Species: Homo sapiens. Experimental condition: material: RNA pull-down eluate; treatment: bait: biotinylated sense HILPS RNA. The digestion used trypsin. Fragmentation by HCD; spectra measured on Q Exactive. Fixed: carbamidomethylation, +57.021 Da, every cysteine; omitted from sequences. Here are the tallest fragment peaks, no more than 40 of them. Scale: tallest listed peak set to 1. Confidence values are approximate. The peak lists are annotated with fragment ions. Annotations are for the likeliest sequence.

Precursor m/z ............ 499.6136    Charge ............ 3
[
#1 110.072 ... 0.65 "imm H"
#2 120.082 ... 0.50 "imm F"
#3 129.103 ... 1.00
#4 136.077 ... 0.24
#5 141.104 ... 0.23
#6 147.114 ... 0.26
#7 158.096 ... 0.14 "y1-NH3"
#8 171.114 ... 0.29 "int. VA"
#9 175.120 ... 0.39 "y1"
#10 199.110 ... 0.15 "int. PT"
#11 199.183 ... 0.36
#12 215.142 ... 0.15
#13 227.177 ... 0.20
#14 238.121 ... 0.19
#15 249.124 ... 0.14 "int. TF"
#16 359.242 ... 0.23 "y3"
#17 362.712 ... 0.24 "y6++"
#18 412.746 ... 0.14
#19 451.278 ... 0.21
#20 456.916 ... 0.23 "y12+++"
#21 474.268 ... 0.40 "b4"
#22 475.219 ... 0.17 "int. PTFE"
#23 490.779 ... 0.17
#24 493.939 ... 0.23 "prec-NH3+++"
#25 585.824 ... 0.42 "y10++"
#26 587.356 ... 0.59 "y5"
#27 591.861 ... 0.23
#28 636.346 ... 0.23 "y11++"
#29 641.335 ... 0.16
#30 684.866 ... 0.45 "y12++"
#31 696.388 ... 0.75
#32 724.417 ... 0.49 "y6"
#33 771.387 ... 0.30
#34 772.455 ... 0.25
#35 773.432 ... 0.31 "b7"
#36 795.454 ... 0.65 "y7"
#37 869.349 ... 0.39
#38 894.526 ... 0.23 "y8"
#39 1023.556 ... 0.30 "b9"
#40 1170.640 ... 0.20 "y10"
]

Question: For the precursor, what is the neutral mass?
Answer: (m/z − 1.00728) × 3 = 1495.819 Da.

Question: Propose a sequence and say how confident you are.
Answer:
  KPTFEVAHLDLAR 99%